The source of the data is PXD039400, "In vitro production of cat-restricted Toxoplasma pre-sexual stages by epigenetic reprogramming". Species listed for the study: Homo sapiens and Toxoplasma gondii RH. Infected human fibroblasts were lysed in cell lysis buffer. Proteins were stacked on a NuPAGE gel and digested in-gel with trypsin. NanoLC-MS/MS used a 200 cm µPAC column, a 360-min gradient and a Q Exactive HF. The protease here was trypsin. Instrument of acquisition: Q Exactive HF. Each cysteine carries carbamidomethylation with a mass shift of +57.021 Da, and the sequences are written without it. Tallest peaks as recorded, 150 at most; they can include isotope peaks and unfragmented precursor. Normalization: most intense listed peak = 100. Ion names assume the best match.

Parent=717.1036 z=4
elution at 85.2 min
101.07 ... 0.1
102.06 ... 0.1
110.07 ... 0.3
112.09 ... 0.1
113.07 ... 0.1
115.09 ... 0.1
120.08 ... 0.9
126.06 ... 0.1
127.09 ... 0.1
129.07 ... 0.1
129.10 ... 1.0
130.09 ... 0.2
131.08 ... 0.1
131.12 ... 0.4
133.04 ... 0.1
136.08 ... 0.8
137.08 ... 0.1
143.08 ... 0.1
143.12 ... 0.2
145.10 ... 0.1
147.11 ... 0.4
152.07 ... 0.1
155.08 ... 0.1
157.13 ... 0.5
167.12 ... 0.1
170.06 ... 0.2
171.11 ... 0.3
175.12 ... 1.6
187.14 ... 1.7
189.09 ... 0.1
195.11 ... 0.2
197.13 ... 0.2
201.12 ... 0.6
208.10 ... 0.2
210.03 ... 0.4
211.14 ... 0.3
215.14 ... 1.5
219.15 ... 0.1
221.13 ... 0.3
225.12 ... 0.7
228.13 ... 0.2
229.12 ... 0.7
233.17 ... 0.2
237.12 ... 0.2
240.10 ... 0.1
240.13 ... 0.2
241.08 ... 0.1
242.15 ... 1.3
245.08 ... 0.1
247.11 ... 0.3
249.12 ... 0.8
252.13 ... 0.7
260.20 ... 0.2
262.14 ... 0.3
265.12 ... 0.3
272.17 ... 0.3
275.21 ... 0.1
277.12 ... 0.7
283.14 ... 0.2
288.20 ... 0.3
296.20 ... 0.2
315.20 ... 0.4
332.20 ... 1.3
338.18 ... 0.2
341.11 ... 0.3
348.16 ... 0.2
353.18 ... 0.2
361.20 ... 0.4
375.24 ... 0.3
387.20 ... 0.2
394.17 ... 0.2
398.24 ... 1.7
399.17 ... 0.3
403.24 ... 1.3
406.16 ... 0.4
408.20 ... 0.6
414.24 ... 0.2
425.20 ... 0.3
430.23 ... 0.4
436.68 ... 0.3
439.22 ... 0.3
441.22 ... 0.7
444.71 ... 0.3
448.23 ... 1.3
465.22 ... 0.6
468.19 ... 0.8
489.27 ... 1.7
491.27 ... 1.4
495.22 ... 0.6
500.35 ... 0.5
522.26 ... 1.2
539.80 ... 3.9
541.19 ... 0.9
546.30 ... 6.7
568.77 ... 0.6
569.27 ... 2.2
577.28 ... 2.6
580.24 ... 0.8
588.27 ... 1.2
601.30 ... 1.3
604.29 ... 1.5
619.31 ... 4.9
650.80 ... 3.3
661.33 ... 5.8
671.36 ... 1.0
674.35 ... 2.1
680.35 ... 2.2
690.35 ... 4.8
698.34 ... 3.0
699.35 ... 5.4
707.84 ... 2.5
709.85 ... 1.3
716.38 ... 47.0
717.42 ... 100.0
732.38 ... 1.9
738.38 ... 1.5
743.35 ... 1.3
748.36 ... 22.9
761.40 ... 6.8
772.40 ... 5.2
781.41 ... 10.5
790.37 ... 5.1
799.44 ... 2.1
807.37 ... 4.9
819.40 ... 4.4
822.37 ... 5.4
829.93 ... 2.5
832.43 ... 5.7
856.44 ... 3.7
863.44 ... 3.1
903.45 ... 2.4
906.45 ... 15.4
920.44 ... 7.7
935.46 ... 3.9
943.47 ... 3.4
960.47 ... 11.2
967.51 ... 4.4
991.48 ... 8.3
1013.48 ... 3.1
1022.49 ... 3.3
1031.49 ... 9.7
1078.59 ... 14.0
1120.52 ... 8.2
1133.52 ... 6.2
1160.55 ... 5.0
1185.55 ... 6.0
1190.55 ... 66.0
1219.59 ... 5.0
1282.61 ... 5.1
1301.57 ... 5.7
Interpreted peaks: 175.12 (y1 +R); 288.20 (y2 +L); 489.27 (y5 +SGG); 546.30 (y6 +G); 661.33 (y7 +D); 748.36 (y8 +S); 819.40 (y9 +A); 332.20 (b3 +ALF); 403.24 (b4 +A); 781.41 (b15++); 829.93 (b16++ +P); 1160.55 (b23++); 444.71 (y10-H2O++); 167.12 (b2-H2O); 772.40 (b15-H2O++); 157.13 (a2); 375.24 (a4); 110.07 (imm. H); 112.09 (imm. R-NH3); 120.08 (imm. F); 136.08 (imm. Y); 137.08 (imm. Y isotope)
Call: ALFAKPTLSYSSHASPPGM[Oxidation]SASDGSGGLR, strong
Formula: C123H193N35O42S
Share of listed intensity explained: 14%
Protein's organism: Toxoplasma gondii
Residues the ladder does not order: A1-F3, K5-S15, P17-S20, S25-G27
Looks chimeric with: LQGGDEAALESWR [z=2] - 242.15 (b2); 361.20 (y2); 448.23 (y3); 577.28 (y4); 690.35 (y5); 761.40 (y6); 832.43 (y7); 1133.52 (y10); 1190.55 (y11)